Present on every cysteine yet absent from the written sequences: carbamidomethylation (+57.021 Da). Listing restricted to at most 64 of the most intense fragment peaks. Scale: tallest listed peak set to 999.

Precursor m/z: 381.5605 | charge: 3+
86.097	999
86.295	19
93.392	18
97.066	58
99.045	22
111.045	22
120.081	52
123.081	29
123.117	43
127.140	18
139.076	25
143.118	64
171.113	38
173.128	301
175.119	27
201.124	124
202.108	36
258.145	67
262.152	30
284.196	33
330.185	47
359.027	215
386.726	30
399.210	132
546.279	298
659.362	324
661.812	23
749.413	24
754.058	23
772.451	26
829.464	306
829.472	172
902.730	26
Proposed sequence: LSLGLLFHSR (99%)
Formula: C53H87N15O13
Calculated mass: 1141.6608 Da
Precursor mass error: -1.0 ppm
Share of listed intensity explained: 79%
Backbone bonds with an ion: 8 of 9
Observed mass: 1141.660 Da
Peak assignments:
86.097	999 imm(L/I)
86.295	19 n/a
93.392	18 n/a
97.066	58 n/a
99.045	22 n/a
111.045	22 n/a
120.081	52 imm(F)
123.081	29 n/a
123.117	43 n/a
127.140	18 n/a
139.076	25 n/a
143.118	64 LG-CO internal
171.113	38 LG internal
173.128	301 a2
175.119	27 y1
201.124	124 b2
202.108	36 n/a
258.145	67 SLG internal
262.152	30 y2
284.196	33 LGL internal
330.185	47 y5++
359.027	215 n/a
386.726	30 y6++
399.210	132 y3
546.279	298 y4
659.362	324 y5
661.812	23 n/a
749.413	24 n/a
754.058	23 n/a
772.451	26 y6
829.464	306 y7
829.472	172 n/a
902.730	26 n/a

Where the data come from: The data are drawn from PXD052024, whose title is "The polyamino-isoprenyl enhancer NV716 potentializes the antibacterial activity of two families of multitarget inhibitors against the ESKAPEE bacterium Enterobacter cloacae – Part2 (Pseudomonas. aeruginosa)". The biological source of the sample is Pseudomonas aeruginosa BWHPSA046. Sample conditions: strain: PAO1; material: total cell lysate; extract: streptavidin enrichment of desthiobiotin-clicked proteins. Protease used: trypsin. For these measurements the instrument was Q Exactive Plus. Fragments with a clear isotope pattern were recalculated as singly charged ions.